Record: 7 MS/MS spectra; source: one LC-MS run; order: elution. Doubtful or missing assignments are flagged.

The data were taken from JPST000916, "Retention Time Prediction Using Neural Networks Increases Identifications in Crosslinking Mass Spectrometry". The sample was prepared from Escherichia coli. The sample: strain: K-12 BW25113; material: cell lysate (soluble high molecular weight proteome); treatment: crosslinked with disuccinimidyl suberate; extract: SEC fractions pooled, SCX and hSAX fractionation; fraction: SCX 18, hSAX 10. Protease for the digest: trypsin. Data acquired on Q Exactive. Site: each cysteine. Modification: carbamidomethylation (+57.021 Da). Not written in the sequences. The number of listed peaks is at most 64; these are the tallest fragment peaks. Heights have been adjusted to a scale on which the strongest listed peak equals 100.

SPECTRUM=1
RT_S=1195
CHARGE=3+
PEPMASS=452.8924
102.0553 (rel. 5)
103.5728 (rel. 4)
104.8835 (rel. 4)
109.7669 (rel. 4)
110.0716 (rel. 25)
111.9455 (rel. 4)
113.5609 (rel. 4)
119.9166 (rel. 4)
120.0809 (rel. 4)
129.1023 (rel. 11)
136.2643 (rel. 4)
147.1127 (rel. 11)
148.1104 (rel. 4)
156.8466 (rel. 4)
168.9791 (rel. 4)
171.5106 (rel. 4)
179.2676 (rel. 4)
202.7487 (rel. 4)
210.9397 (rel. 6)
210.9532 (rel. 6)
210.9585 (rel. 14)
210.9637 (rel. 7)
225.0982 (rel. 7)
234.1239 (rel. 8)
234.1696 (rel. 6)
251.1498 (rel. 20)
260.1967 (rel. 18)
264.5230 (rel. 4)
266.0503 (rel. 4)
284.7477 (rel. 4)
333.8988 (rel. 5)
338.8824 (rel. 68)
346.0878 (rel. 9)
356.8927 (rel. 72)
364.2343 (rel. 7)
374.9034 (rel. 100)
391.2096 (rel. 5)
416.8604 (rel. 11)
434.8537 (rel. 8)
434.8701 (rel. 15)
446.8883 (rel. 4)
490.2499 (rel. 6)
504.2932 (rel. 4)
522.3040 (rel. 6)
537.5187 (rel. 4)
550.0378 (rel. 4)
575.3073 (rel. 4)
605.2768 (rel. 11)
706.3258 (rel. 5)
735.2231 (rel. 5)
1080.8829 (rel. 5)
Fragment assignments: y1 (147.1127); y2 (260.1967); y4 (490.2499); y5 (605.2768); y6 (706.3258); b3 (364.2343); b5 (522.3040); y1-H2O (129.1023); b5-H2O (504.2932); prec-H2O+++ (446.8883); Imm-E (102.0553); Imm-H (110.0716)
Interpretation: ILHSAETDDDLK (very likely, 95%)
Modified residues: none | Molecular formula: C57H93N15O23 | Bond coverage: 7 of 11 | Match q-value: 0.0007

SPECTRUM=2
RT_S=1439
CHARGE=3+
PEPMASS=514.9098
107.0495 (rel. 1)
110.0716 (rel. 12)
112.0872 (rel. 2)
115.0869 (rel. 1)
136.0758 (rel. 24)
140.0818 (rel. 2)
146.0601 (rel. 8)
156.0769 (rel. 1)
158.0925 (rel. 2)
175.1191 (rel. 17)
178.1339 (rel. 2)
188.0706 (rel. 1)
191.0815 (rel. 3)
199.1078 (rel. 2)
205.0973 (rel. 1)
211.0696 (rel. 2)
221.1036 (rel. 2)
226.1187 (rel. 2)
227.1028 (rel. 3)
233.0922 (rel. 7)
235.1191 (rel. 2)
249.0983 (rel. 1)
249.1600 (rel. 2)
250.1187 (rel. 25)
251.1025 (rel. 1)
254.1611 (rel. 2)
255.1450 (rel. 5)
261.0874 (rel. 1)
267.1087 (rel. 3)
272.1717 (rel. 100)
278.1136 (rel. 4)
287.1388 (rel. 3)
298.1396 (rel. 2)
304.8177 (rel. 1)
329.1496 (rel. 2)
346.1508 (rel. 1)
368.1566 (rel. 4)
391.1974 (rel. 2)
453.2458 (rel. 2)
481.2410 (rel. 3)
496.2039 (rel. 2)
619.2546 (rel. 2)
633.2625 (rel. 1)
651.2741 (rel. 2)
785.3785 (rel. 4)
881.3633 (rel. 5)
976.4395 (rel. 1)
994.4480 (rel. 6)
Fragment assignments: y1 (175.1191); y2 (272.1717); y7 (785.3785); b2 (278.1136); b3 (391.1974); y1-NH3 (158.0925); y2-H2O (254.1611); y2-NH3 (255.1450); b2-NH3 (261.0874); a2 (250.1187); internal-PE-CO (199.1078); internal-PE (227.1028); internal-HP (235.1191); internal-EH-H2O (249.0983); internal-EH (267.1087); internal-PEA (298.1396); internal-TEH (368.1566); internal-LTEH (481.2410); Imm-H (110.0716); Imm-R-NH3 (112.0872); Imm-Y (136.0758)
Interpretation: NYLTEHPEATDPR (very likely, 90%)
Modified residues: none | Molecular formula: C66H99N19O24 | Bond coverage: 5 of 12 | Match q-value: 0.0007

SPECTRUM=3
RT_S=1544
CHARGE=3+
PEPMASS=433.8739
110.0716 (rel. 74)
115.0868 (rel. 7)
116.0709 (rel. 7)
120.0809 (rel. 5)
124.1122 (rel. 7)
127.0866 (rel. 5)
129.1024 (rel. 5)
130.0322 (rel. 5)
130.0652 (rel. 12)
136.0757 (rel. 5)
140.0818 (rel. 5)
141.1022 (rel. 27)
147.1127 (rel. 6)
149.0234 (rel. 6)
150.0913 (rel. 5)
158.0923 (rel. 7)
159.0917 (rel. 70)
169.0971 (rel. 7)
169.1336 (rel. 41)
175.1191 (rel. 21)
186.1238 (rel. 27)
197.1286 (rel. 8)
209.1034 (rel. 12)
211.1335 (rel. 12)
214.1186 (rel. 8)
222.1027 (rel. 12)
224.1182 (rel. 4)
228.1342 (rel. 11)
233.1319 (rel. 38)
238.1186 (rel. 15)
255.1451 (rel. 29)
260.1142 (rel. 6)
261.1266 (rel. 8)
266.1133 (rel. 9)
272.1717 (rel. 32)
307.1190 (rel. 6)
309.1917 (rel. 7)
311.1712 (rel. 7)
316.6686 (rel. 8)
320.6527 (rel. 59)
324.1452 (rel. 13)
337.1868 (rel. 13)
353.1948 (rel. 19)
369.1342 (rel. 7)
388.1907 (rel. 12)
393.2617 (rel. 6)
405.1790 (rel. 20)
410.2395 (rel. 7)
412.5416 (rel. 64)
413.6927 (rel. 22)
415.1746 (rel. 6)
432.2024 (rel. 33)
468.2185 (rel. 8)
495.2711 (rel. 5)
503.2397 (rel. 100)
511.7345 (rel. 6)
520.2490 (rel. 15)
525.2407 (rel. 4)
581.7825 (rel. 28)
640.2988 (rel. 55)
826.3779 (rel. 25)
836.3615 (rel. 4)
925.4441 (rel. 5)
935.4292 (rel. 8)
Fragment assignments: y1 (175.1191); y2 (272.1717); y3 (432.2024); y4 (503.2397); y5 (640.2988); y5++ (320.6527); y6 (826.3779); y6++ (413.6927); y7 (925.4441); y8++ (520.2490); b2 (261.1266); y1-NH3 (158.0923); y2-NH3 (255.1451); y3-NH3 (415.1746); y6-NH3++ (405.1790); y8-NH3++ (511.7345); b2-CH4SO (197.1286); b3-CH4SO (311.1712); b4-CH4SO (410.2395); a2 (233.1319); prec-CH4SO+++ (412.5416); internal-NV-CO (186.1238); internal-HA (209.1034); internal-NV (214.1186); internal-LN (228.1342); internal-WH (324.1452); internal-HAC (369.1342); Imm-H (110.0716); Imm-W (159.0917)
Interpretation: M(ox)LNVWHACPR (near certain, 99%)
Modified residues: oxidation on M1 | Molecular formula: C56H86N18O14S2 | Bond coverage: 8 of 9 | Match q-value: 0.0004

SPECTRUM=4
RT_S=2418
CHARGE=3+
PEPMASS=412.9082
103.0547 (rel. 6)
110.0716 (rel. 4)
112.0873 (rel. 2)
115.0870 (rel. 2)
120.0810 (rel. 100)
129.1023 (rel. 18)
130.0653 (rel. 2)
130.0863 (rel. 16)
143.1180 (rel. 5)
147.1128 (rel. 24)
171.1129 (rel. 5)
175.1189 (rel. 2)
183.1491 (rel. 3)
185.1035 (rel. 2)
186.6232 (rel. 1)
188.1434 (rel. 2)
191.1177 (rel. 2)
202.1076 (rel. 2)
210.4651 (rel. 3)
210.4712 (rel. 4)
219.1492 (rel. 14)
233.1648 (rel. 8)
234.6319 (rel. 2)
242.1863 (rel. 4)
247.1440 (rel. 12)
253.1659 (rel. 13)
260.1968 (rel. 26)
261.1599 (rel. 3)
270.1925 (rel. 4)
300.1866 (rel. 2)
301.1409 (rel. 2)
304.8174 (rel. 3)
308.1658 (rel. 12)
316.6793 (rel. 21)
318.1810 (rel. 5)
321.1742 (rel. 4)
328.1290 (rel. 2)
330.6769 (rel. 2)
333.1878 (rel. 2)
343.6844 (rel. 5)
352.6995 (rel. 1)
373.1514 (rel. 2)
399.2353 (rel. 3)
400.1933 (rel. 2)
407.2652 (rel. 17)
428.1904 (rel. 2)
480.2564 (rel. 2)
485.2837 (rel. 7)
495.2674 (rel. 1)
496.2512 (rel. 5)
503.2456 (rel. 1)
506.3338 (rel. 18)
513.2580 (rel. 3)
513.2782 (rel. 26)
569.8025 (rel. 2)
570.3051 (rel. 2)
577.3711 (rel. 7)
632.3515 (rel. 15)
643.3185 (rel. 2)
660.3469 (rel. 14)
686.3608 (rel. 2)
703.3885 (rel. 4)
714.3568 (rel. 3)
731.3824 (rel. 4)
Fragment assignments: y1 (147.1128); y2 (260.1968); y3 (407.2652); y4 (506.3338); y5 (577.3711); b2 (270.1925); b3 (399.2353); b4 (513.2782); b5 (660.3469); b5++ (330.6769); b6 (731.3824); y1-H2O (129.1023); y1-NH3 (130.0863); y2-H2O (242.1863); b2-NH3 (253.1659); b3-H2O++ (191.1177); b4-H2O (495.2674); b4-NH3 (496.2512); b5-NH3 (643.3185); b6-NH3 (714.3568); b8-H2O++ (480.2564); a4 (485.2837); a5 (632.3515); a6 (703.3885); internal-AV-CO (143.1180); internal-AV (171.1129); internal-VF-CO (219.1492); internal-FL-CO (233.1648); internal-VF (247.1440); internal-FL (261.1599); internal-FAV (318.1810); internal-REN (400.1933); Imm-R-NH3 (112.0873); Imm-F (120.0810)
Interpretation: LRENFAVFLK (near certain, 99%)
Modified residues: none | Molecular formula: C59H93N15O14 | Bond coverage: 8 of 9 | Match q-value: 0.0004

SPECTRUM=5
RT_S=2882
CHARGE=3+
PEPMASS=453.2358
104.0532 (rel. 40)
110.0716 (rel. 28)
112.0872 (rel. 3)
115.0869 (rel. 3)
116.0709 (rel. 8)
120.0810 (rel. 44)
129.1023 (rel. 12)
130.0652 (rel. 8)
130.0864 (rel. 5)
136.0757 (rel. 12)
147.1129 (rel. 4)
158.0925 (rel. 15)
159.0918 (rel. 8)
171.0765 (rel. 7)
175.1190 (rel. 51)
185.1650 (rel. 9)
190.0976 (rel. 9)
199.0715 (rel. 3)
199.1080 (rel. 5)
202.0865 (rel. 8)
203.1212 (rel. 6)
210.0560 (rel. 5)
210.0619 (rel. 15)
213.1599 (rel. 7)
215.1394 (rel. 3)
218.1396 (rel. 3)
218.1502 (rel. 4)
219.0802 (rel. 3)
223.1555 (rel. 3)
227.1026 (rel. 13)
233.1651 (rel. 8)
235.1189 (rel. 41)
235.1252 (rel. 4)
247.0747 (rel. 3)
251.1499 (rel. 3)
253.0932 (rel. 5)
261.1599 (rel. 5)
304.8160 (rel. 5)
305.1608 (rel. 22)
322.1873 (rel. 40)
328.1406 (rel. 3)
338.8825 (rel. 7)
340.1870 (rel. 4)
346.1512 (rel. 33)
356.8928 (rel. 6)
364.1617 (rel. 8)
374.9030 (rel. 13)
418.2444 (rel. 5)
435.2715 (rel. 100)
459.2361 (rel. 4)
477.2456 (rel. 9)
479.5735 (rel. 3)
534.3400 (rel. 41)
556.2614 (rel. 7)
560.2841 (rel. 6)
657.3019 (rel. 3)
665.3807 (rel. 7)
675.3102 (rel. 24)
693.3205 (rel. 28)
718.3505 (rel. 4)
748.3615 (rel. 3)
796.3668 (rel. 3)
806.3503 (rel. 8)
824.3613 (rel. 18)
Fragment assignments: y1 (175.1190); y2 (322.1873); y3 (435.2715); y3++ (218.1396); y4 (534.3400); y5 (665.3807); b2 (235.1189); b3 (364.1617); b4 (477.2456); b6 (693.3205); b7 (824.3613); y1-NH3 (158.0925); y2-NH3 (305.1608); y3-NH3 (418.2444); b3-H2O (346.1512); b4-H2O (459.2361); b5-H2O (560.2841); b6-H2O (675.3102); b7-H2O (806.3503); a7 (796.3668); internal-VI-CO (185.1650); internal-PE-CO (199.1080); internal-VI (213.1599); internal-LT (215.1394); internal-DM-CO (219.0802); internal-PE (227.1026); internal-IF-CO (233.1651); internal-DM (247.0747); internal-IF (261.1599); internal-PEL (340.1870); internal-PELTD (556.2614); Imm-M (104.0532); Imm-H (110.0716); Imm-R-NH3 (112.0872); Imm-F (120.0810)
Interpretation: HPELTDMVIFR (near certain, 99%)
Modified residues: none | Molecular formula: C61H96N16O17S | Bond coverage: 8 of 10 | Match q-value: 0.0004

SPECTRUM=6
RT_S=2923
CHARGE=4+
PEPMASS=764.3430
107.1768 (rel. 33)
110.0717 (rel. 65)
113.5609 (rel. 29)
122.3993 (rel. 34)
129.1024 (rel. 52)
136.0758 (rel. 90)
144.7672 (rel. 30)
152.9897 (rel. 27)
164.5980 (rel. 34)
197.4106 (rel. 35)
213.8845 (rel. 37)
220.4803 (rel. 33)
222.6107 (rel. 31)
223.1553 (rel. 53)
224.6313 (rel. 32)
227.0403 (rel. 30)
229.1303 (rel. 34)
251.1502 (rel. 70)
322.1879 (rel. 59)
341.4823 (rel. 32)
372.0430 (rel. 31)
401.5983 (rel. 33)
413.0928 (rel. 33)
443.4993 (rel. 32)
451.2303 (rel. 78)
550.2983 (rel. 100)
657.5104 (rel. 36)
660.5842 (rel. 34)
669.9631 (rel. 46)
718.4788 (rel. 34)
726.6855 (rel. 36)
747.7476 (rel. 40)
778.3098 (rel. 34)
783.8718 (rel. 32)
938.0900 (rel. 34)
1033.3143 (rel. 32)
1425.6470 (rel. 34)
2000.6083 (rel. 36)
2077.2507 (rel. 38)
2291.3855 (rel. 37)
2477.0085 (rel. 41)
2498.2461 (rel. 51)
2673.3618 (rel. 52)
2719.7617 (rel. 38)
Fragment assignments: b2 (251.1502); b3 (322.1879); b4 (451.2303); b5 (550.2983); y1-H2O (129.1024); a2 (223.1553); Imm-H (110.0717); Imm-Y (136.0758)
Interpretation: IHAEVPADESPEMTEGYEGFYHLASM(ox)K (toss-up, 40%) or IHAEVPADESPEM(ox)TEGYEGFYHLASMK (long shot, 20%)
Localization is not certain.

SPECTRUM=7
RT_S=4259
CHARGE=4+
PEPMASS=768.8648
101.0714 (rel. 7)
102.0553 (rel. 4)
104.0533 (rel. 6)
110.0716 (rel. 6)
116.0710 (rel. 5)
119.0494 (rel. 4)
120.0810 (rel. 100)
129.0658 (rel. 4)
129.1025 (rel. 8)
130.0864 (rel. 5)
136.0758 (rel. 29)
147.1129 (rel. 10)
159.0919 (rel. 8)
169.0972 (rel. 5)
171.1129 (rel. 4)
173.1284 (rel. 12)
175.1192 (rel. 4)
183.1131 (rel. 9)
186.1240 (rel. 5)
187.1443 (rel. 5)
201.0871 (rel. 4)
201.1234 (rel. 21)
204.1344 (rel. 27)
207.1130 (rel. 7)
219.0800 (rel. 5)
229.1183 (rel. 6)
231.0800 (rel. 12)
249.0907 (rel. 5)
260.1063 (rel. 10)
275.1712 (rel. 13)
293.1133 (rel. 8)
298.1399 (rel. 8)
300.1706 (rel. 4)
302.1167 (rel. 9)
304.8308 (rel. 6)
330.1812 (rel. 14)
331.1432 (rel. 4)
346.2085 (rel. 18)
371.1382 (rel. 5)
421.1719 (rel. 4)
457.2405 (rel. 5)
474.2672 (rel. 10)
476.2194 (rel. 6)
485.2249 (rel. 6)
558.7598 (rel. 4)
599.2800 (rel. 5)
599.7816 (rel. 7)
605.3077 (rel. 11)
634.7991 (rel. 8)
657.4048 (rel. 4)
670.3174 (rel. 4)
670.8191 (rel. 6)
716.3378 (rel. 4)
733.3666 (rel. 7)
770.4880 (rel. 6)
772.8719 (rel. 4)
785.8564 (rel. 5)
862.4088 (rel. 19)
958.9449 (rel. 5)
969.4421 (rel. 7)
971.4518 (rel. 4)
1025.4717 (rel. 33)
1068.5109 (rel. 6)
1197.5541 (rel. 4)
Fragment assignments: y1 (147.1129); y2 (204.1344); y3 (275.1712); y4 (346.2085); y5 (474.2672); y6 (605.3077); y7 (733.3666); y8 (862.4088); y9 (1025.4717); b2 (201.1234); b14++ (772.8719); y1-H2O (129.1025); y1-NH3 (130.0864); y2-H2O (186.1240); y5-NH3 (457.2405); y7-NH3 (716.3378); b2-H2O (183.1131); b3-H2O (330.1812); b18-H2O++ (958.9449); a2 (173.1284); internal-AG (129.0658); internal-PA (169.0972); internal-AV (171.1129); internal-AE (201.0871); internal-AM(ox) (219.0800); internal-VE (229.1183); internal-M(ox)T-H2O (231.0800); internal-M(ox)T (249.0907); internal-QM (260.1063); internal-YE (293.1133); internal-PAE (298.1399); internal-MQA (331.1432); internal-YEQ (421.1719); Imm-Q (101.0714); Imm-E (102.0553); Imm-M (104.0533); Imm-H (110.0716); Imm-F (120.0810); Imm-Y (136.0758)
Interpretation: ISFPAEFHSQTAVEAAM(ox)TLYEQMQAAGK (very likely, 90%)
Modified residues: oxidation on M17 | Molecular formula: C135H206N34O44S2 | Bond coverage: 11 of 27 | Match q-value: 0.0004